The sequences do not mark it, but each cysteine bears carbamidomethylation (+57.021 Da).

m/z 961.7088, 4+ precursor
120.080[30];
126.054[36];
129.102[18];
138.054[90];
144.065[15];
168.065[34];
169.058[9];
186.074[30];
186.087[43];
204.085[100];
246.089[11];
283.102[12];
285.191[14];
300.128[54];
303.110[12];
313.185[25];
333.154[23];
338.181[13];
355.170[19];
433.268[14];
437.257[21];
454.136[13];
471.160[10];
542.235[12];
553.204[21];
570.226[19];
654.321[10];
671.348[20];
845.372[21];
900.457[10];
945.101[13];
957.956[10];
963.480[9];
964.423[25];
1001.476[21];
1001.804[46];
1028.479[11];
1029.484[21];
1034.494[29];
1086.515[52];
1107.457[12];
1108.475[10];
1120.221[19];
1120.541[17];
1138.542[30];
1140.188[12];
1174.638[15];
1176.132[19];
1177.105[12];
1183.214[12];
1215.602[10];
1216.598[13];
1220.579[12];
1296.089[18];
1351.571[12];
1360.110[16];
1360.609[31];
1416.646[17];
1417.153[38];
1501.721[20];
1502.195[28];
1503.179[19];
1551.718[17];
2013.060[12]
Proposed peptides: {"ANNMGVGVVGIIECNFLKPTHNKQDFDYTNEYR": 0.90}
PTMs: only the fixed ones; Chemical formula: C168H255N47O53S2; Source protein: MORC family CW-type zinc finger protein 3 (MORC3, Q14149)
Peak annotations: 300.128 [b3] | 1086.515 [y27+++] | 1001.804 [y24+++ isotope] | 186.087 [b2] | 1417.153 [y22++ isotope] | 1360.609 [y21++ isotope] | 1138.542 [y29+++] | 120.080 [imm. F] | 1034.494 [y25+++] | 313.185 [GVGV internal] | 964.423 [y15++] | 1001.476 [y24+++] | 845.372 [y6] | 1501.721 [y24++] | 570.226 [b6-NH3] | 1416.646 [y22++] | 1360.110 [y21++] | 338.181 [y2] | 1351.571 [y21-NH3++] | 303.110 [NMG internal] | 1107.457 [y8] | 283.102 [b3-NH3] | 1028.479 [y16++] | 471.160 [b5-NH3] | 169.058 [b2-NH3]

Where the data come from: Species sampled: Homo sapiens. Recorded for this sample: extract: whole proteome; method: triplex SILAC (light/medium/heavy), basic reversed-phase fractionation, Q Exactive; silac mix: light lenalidomide 1 uM, medium lenalidomide 10 uM, heavy DMSO; fraction: 23. enzyme=trypsin. The peptide ions were fragmented by HCD.